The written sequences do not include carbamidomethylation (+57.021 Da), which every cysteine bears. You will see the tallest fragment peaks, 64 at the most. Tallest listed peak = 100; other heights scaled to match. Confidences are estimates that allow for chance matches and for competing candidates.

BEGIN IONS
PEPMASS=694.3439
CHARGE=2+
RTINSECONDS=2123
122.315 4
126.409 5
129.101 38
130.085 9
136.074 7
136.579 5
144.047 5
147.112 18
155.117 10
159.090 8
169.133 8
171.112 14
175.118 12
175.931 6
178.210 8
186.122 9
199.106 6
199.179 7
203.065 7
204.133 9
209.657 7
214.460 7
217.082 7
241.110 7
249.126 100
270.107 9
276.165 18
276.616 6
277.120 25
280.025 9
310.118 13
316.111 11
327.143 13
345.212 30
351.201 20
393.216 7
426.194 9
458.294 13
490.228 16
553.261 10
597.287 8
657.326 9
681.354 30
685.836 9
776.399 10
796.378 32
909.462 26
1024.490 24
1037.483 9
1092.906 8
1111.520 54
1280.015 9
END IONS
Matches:
1. (+26)-KGYDVFVSDFGK, probability 70%
Fragment annotation:
ion	m/z
y1	147.112
y2	204.133
y3	351.201
y5	553.261
b1	155.117
b4	490.228
b9	1037.483
y1-H2O	129.101
y1-NH3	130.085
y2-H2O	186.122
precursor-NH3 2+	685.836
imm(Y)	136.074

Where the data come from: Source organism: Flavobacterium johnsoniae UW101. Sample details: strain: UW101; material: soluble fraction; extract: SDS-PAGE gel bands, trypsin digest. The peptides come from proteins digested with trypsin. Spectrometer: Orbitrap Fusion Lumos.